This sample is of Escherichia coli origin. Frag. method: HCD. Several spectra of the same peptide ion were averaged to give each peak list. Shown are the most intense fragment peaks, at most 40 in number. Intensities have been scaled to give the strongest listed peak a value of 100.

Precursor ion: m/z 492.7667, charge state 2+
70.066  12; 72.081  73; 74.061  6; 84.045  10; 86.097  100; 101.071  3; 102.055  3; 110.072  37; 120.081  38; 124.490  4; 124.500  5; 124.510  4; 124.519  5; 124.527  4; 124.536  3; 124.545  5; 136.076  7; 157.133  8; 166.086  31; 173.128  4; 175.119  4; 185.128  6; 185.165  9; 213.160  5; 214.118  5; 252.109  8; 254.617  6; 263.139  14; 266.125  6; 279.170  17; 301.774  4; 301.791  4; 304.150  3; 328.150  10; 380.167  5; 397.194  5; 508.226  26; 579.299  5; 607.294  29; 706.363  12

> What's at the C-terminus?
Residue: phenylalanine (F).

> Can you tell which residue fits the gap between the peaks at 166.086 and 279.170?
The observed gap, 113.084, agrees with the residue mass of leucine or isoleucine (L/I), 113.084.

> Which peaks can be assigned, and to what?
  72.081 imm. V
  84.045 imm. Q-NH3
  86.097 imm. L/I
  101.071 imm. Q
  110.072 imm. H
  120.081 imm. F
  166.086 y1
  185.165 internal-VL-CO
  213.160 internal-VL
  252.109 b2
  254.617 b4(2+)
  279.170 y2
  304.150 b5(2+)
  380.167 b3
  508.226 b4
  579.299 a5
  607.294 b5
  706.363 b6

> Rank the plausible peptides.
HNQQVVLF - confident, 99%

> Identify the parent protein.
Dual-action ribosomal maturation protein DarP (darP, P0A8X0), residues 108 to 115.